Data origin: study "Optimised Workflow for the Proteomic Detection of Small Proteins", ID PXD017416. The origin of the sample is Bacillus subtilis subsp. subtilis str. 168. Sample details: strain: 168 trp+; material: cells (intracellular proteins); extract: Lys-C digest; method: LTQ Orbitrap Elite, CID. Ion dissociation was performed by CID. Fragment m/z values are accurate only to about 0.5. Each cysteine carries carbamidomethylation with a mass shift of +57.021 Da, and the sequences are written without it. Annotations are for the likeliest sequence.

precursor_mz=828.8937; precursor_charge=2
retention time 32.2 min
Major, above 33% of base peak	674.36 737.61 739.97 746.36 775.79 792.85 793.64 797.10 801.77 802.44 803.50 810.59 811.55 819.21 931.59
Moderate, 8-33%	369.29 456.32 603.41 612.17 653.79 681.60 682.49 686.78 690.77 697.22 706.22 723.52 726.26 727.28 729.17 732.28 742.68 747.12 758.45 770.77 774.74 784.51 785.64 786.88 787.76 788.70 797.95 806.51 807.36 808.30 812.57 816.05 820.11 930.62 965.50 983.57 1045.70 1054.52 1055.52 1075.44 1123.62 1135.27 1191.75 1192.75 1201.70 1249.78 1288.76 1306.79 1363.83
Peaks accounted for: 612.17: y6, 726.26: y7 +N, 983.57: y9 +EQ, 1054.52: y10 +A, 369.29: b3 +RLV, 456.32: b4 +S, 603.41: b5 +F, 674.36: b6 +A, 931.59: b8 +EQ, 1045.70: b9 +N, 1192.75: b10 +M[+15.9949], 1249.78: b11 +G, 1306.79: b12 +G, 1363.83: b13 +G, 682.49: b13^2+, 746.36: b14^2+ +Q, 1288.76: y12 or b12-18, 1055.52: y10 iso1
Best match: RLVSFAEQNM[+15.9949]GGGQF
Match probability: 99%
Modified residues: oxidation on M10 | Formula: C71H109N21O23S | Monoisotopic mass: 1655.7726 Da | Precursor error: +0.2 ppm | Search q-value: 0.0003 | Protein match: Alpha type acid-soluble spore protein SspA (sspA, A0A0D1LBP7) | Position in protein: 55-69 | Residues the ladder does not order: R1-V3, E7-Q8